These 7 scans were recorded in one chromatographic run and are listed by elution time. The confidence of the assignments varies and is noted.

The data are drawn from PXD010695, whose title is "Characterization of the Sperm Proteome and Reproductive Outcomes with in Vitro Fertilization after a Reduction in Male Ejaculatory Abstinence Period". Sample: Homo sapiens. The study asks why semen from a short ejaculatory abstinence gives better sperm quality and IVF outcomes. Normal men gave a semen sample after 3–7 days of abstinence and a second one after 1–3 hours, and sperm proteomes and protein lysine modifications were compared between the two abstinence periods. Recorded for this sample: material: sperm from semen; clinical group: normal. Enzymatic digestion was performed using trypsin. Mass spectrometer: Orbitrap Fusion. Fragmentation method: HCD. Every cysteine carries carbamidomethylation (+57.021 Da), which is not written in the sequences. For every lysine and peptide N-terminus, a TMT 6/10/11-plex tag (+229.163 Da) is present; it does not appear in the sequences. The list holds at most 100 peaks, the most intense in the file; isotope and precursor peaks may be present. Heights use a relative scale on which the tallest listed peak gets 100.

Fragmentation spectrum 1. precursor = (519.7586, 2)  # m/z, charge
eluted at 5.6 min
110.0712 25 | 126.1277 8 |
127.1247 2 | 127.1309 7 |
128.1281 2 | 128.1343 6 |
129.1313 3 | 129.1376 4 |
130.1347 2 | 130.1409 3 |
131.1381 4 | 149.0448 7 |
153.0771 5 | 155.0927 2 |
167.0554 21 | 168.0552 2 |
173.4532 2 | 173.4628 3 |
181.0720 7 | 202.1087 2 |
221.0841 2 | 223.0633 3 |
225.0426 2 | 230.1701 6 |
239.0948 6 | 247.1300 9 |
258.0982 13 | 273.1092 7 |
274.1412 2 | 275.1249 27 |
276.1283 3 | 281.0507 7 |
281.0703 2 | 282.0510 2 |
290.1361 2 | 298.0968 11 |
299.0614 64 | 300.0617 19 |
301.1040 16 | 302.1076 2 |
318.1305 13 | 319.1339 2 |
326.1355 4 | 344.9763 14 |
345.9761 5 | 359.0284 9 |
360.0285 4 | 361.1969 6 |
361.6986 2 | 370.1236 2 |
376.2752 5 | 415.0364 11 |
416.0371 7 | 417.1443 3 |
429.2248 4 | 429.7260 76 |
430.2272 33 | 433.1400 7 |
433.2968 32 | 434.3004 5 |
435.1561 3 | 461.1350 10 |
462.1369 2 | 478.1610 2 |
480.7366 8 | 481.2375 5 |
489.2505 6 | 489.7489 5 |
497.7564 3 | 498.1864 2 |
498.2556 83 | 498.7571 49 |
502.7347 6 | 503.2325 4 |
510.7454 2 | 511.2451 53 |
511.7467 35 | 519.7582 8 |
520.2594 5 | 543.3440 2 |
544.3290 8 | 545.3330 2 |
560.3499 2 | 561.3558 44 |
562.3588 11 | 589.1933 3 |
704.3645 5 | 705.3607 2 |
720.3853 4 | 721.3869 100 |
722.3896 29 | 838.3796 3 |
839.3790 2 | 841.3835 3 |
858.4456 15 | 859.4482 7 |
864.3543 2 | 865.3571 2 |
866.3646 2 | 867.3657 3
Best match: unidentified

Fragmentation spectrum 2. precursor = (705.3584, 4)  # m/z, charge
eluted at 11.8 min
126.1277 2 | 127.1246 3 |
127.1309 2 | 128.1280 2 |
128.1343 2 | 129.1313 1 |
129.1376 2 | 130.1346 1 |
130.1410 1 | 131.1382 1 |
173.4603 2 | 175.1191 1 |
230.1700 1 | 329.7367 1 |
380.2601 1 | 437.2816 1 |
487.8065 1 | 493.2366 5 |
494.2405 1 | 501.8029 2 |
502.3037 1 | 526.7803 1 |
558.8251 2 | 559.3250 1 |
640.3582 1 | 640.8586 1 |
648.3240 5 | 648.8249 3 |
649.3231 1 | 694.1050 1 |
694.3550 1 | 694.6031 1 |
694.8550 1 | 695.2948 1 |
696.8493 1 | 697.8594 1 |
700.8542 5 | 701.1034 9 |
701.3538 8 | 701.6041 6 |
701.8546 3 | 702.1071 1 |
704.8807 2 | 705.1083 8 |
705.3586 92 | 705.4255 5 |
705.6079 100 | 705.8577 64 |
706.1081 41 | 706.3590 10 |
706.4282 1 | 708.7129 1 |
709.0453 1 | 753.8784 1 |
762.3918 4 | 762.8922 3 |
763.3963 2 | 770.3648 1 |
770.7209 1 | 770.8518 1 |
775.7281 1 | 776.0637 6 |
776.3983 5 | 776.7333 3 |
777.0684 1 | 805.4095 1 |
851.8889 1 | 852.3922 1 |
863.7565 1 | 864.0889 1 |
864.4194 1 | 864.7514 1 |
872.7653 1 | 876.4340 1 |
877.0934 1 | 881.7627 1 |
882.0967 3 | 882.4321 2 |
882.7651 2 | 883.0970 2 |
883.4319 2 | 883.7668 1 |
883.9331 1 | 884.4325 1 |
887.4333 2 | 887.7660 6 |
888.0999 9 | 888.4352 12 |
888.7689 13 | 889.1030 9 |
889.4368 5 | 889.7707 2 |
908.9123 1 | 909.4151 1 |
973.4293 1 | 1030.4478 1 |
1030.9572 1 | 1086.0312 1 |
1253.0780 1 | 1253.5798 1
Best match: no reliable match

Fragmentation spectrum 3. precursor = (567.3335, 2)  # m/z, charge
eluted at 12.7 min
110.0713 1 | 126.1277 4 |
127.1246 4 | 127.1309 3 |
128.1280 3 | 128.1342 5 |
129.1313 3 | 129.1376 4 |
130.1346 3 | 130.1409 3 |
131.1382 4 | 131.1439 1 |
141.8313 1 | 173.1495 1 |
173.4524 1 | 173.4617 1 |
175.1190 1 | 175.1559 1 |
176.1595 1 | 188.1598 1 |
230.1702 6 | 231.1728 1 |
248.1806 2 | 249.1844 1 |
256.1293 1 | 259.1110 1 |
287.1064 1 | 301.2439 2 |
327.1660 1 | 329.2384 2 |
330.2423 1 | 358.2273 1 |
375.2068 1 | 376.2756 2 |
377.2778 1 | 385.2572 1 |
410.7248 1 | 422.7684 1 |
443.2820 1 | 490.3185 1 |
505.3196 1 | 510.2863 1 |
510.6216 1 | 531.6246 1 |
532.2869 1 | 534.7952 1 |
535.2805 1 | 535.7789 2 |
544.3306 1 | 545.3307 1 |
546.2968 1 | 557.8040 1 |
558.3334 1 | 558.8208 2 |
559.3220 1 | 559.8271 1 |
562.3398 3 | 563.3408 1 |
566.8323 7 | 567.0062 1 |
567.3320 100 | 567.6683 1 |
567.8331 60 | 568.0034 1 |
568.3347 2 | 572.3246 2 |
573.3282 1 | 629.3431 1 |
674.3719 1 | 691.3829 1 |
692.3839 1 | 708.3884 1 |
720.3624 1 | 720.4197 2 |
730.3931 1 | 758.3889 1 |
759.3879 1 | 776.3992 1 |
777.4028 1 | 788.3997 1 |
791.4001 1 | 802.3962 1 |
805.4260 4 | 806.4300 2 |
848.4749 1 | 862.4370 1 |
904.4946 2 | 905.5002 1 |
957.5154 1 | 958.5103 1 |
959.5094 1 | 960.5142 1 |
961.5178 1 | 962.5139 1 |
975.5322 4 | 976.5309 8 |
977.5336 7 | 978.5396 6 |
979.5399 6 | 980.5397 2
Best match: unidentified

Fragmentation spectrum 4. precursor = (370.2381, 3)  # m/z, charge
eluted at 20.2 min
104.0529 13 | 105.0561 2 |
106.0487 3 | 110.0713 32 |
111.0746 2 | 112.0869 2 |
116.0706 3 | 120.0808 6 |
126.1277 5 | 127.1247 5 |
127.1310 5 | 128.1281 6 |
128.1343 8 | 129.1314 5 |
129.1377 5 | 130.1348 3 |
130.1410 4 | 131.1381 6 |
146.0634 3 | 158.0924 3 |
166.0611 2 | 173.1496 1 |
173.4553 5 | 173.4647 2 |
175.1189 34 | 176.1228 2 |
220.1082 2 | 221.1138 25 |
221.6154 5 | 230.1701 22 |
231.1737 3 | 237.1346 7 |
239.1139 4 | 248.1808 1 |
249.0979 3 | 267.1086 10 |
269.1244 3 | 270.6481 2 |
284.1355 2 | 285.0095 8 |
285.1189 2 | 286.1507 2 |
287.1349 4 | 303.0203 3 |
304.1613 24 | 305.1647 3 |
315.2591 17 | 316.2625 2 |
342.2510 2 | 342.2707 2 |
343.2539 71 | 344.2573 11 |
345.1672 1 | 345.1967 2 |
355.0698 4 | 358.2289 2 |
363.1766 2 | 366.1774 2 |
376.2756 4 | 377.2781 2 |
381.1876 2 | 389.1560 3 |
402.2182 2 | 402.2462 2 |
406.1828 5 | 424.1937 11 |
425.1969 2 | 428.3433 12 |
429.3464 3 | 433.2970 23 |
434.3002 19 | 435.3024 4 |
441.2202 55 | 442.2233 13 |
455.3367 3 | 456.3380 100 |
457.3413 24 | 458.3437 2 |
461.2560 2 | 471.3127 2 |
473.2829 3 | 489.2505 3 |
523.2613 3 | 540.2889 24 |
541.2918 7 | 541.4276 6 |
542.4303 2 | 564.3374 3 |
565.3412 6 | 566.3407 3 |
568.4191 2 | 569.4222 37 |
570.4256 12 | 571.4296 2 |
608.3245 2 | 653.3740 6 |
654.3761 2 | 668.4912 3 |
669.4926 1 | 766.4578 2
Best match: LLLVHER
Reliability: uncertain
Could also be: LLIVHER, uncertain
Leucine and isoleucine cannot be told apart here.
Peaks accounted for (top candidate): 175.1189 y1, 304.1613 y2, 441.2202 y3, 221.1138 y3^2, 540.2889 y4, 270.6481 y4^2, 653.3740 y5, 766.4578 y6, 343.2539 b1, 456.3380 b2, 569.4222 b3, 668.4912 b4, 158.0924 y1-NH3, 286.1507 y2-H2O, 287.1349 y2-NH3, 424.1937 y3-NH3, 523.2613 y4-NH3, 315.2591 a1, 428.3433 a2, 541.4276 a3, 237.1346 int(VH), 239.1139 int(HE-CO), 249.0979 int(HE-H2O), 267.1086 int(HE), 366.1774 int(VHE), 110.0713 Imm-H, 112.0869 Imm-R-NH3, 230.1701 cleaved tag, 126.1277 tag reporter, 127.1247 tag reporter, 127.1310 tag reporter, 128.1281 tag reporter, 128.1343 tag reporter, 129.1314 tag reporter, 129.1377 tag reporter, 130.1348 tag reporter, 130.1410 tag reporter, 131.1381 tag reporter, 111.0746 Imm-H isotope, 176.1228 y1 isotope, 221.6154 y3^2 isotope, 231.1737 cleaved tag isotope, 305.1647 y2 isotope, 316.2625 a1 isotope, 344.2573 b1 isotope, 425.1969 y3-NH3 isotope, 429.3464 a2 isotope, 442.2233 y3 isotope, 457.3413 b2 isotope, 458.3437 b2 2nd isotope, 541.2918 y4 isotope, 542.4303 a3 isotope, 570.4256 b3 isotope, 571.4296 b3 2nd isotope, 654.3761 y5 isotope, 669.4926 b4 isotope

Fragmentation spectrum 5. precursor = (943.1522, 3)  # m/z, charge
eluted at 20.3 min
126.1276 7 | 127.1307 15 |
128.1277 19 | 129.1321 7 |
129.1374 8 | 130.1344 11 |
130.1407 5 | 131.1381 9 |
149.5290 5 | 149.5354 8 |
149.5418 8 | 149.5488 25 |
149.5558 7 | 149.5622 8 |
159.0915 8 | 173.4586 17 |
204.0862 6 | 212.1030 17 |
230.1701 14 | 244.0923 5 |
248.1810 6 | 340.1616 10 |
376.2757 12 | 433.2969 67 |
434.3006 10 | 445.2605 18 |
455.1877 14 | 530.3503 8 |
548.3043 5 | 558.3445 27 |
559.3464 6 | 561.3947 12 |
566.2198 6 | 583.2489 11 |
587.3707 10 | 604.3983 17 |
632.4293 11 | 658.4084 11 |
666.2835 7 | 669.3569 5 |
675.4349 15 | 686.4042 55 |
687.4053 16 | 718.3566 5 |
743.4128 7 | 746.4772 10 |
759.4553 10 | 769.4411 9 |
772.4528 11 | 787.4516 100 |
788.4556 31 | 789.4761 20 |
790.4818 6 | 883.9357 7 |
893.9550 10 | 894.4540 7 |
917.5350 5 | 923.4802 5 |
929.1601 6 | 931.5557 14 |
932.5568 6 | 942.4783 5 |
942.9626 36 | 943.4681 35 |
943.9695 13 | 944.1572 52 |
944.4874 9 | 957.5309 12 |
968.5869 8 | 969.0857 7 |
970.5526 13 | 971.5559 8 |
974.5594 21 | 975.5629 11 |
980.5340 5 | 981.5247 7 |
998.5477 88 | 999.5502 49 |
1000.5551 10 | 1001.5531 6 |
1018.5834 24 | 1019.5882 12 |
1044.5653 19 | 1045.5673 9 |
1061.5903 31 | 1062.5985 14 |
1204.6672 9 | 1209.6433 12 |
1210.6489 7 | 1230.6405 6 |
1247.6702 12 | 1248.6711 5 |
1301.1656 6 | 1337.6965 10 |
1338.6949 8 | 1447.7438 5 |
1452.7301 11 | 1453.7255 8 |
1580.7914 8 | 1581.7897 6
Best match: no peptide assigned

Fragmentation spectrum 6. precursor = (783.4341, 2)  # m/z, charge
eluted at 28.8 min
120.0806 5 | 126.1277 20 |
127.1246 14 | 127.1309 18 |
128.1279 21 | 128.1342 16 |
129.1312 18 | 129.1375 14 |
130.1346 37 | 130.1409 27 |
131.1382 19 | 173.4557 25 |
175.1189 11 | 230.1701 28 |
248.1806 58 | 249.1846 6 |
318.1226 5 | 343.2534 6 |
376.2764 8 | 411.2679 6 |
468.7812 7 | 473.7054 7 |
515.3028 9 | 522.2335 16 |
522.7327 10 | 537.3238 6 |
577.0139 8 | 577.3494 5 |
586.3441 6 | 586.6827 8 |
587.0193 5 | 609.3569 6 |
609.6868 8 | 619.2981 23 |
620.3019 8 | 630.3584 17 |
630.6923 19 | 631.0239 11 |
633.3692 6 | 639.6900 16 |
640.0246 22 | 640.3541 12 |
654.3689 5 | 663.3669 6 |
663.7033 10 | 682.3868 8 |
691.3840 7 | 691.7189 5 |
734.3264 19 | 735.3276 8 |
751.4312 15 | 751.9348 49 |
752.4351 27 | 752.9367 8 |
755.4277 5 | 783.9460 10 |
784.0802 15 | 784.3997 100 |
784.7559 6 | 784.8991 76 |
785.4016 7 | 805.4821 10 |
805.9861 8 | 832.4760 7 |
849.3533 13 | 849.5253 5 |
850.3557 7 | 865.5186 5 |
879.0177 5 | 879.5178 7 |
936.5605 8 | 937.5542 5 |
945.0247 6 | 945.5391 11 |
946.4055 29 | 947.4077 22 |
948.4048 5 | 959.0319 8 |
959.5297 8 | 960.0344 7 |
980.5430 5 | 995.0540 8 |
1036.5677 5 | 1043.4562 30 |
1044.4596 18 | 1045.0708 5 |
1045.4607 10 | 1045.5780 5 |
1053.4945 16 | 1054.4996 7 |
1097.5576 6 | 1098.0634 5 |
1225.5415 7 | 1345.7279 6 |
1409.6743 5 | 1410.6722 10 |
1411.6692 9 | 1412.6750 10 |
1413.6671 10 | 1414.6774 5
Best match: none found

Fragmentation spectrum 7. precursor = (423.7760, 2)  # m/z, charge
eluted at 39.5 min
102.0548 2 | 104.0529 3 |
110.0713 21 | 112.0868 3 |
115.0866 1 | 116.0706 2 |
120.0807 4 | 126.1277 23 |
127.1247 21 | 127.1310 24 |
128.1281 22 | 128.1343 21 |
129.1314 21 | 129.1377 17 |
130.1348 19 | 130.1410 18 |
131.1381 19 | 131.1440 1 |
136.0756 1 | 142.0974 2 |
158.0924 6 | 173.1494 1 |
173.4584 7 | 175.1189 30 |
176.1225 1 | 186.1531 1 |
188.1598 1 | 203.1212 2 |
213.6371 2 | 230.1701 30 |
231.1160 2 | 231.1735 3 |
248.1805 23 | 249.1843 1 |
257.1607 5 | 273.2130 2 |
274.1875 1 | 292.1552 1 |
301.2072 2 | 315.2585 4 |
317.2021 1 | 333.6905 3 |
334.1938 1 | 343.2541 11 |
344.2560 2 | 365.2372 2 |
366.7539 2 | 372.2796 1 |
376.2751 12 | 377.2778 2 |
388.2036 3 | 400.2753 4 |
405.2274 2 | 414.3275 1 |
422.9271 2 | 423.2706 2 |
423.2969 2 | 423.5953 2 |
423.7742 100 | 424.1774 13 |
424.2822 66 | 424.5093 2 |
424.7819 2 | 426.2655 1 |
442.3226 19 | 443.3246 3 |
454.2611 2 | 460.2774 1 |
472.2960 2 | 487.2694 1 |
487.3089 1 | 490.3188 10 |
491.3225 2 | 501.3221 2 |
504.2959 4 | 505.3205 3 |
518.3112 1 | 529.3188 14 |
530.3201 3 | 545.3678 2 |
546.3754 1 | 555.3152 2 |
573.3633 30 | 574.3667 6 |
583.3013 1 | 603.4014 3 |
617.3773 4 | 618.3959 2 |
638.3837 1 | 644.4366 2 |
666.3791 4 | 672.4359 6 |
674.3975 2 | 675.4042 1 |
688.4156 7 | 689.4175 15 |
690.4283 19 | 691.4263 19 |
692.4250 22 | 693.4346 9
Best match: no peptide assigned